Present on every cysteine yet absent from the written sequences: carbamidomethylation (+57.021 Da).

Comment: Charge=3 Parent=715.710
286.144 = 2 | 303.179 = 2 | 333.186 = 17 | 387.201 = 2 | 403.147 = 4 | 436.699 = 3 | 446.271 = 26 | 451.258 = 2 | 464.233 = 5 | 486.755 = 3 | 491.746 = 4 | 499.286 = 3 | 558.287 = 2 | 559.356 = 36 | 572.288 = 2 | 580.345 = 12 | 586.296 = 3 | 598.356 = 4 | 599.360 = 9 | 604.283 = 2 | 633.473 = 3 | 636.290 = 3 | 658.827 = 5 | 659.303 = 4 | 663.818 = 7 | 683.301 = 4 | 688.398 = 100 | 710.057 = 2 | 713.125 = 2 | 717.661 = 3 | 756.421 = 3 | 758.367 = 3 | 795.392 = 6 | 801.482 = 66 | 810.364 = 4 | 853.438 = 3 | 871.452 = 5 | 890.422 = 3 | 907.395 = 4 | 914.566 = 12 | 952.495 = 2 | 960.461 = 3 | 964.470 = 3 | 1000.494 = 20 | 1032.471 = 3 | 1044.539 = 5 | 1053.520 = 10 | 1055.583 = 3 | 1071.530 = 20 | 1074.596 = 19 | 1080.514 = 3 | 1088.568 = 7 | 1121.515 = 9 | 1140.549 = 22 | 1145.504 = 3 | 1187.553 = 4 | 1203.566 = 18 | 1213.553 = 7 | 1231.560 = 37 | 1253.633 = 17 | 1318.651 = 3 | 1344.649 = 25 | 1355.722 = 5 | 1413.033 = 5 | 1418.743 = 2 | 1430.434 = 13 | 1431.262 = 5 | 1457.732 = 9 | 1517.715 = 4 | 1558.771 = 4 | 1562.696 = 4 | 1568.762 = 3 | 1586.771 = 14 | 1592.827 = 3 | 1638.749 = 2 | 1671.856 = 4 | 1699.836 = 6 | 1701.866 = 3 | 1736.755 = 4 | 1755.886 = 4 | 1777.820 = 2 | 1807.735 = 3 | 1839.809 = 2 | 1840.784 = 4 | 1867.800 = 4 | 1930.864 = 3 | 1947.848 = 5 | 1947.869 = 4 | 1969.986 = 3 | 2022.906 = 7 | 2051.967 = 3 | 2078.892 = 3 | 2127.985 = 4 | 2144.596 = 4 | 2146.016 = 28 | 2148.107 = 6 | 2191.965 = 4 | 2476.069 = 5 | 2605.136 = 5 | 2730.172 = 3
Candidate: EAIKGVGTDEACLIEILASR - 0.99
Formula: C91H157N25O32S; Calculated mass: 2144.1147 Da; Matched intensity: 59%; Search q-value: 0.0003; Source protein: Annexin A11 (ANXA11, P50995); Position in protein: 283-302; Taxon: Homo sapiens; Measured neutral mass: 2144.108 Da; Order taken from the database: E1-G5, G7-T8, A18-R20
Fragment annotation:
333.186	y3 +ASR
446.271	y4 +L
559.356	y5 +I
688.398	y6 +E
801.482	y7 +I
914.566	y8 +L
1074.596	y9 +C
499.286	b5
598.356	b6 +V
756.421	b8 +GT
871.452	b9 +D
1000.494	b10 +E
1071.530	b11 +A
1231.560	b12 +C
1344.649	b13 +L
1457.732	b14 +I
1586.771	b15 +E
580.345	b6-H2O
853.438	b9-H2O
491.746	b10-H2O^2
1053.520	b11-H2O
1213.553	b12-H2O
663.818	b13-H2O^2
1568.762	b15-H2O
1203.566	a12
1558.771	a15
403.147	GTDE internal

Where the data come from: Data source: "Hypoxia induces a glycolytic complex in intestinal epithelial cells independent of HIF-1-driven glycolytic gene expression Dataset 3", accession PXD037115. Sample species: Homo sapiens. Sample conditions: strain: Caco-2; material: cells. Proteolysis was carried out with trypsin. Note that the instrument was Q Exactive. Peaks come from MaxQuant's processed lists, in which most multiply charged fragments are given as 1+.